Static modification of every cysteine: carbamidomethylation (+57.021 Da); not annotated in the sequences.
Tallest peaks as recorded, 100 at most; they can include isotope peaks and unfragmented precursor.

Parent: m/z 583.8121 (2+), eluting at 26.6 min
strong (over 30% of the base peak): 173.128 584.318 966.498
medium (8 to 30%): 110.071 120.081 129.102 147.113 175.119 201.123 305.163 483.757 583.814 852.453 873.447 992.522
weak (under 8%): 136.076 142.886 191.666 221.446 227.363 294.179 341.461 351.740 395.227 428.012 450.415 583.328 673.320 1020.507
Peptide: SLNSDRVTFK - almost certain
Modifications: none; Intensity explained: 59%; Bond coverage: 6 of 9; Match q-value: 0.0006; From protein: Antithrombin-III (SERPINC1, P41361); Protein positions: 427-436; Order not shown by the fragments: S1-L2, S4-R6
Fragment matches:
147.113 y1
294.179 y2
395.227 y3
852.453 y7
966.498 y8
483.757 y8++
201.123 b2
673.320 b6
873.447 b8
1020.507 b9
129.102 y1-H2O
173.128 a2
583.814 precursor++
120.081 imm. F

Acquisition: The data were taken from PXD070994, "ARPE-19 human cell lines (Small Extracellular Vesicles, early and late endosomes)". The origin of the sample is Homo sapiens. Recorded for this sample: strain: ARPE-19; material: small extracellular vesicles. Proteins were subjected to digestion with trypsin. The mass spectrometer used for acquisition was Q Exactive HF.